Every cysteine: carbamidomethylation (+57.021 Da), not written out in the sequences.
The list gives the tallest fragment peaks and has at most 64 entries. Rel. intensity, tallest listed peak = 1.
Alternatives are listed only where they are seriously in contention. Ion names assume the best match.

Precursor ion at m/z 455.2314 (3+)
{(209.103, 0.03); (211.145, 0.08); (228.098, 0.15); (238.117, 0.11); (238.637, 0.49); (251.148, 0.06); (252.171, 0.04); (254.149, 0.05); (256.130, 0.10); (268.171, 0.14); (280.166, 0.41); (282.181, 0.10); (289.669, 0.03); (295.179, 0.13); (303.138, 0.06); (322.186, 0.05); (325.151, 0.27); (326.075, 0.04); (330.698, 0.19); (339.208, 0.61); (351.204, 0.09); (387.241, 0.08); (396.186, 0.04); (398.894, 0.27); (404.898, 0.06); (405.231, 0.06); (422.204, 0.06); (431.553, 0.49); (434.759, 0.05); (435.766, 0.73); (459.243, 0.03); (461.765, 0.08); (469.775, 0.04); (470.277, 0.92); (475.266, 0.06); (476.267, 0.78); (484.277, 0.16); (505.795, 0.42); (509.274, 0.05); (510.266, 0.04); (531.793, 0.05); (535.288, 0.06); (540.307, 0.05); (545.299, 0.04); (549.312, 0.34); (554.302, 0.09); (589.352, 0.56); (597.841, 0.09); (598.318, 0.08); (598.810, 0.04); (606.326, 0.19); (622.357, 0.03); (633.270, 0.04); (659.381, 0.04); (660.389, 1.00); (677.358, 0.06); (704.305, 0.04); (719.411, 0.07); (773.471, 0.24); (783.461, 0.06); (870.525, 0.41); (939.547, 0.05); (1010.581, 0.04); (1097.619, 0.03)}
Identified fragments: y2 (268.17), y3 (339.21), y4 (476.27), y4++ (238.64), y5 (589.35), y5++ (295.18), y6 (660.39), y6++ (330.70), y7 (773.47), y7++ (387.24), y8 (870.53), y8++ (435.77), y12+++ (431.55), b3 (256.13), b7 (704.31), y4-NH3 (459.24), y9-H3PO4 (939.55), y9-H3PO4++ (470.28), y9-H2O++ (510.27), y10-H3PO4 (1010.58), y10-H3PO4++ (505.80), y11-H3PO4 (1097.62), y11-H3PO4++ (549.31), y12-H3PO4++ (597.84), b3-H2O (238.12), b5-H3PO4 (396.19), b7-H3PO4 (606.33), b8-H3PO4 (677.36), HA internal (209.10), PL internal (211.15), LH internal (251.15), PLA internal (282.18), ALH internal (322.19), SAS(+79.97) internal (326.08)
Best candidate: APSAS(+79.97)PLALHASR(+6.02)
Conf.: 99%
Modified residues: phosphorylation on S5 and a heavy SILAC label on R13 | Mass error: -2.1 ppm | Species: Homo sapiens

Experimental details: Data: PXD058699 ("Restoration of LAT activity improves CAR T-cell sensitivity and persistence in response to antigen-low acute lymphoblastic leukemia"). Taxon: Homo sapiens. Conditions of this sample: strain: Jurkat (CD22BBz CAR clone) co-incubated with NALM6; material: cells; time: 15 min co-incubation; extract: phosphopeptides (TiO2 and Fe-NTA enrichment); fraction: high pH fraction 5. Proteins were cut into peptides with trypsin. Fragmentation: HCD; instrument: Q Exactive HF-X.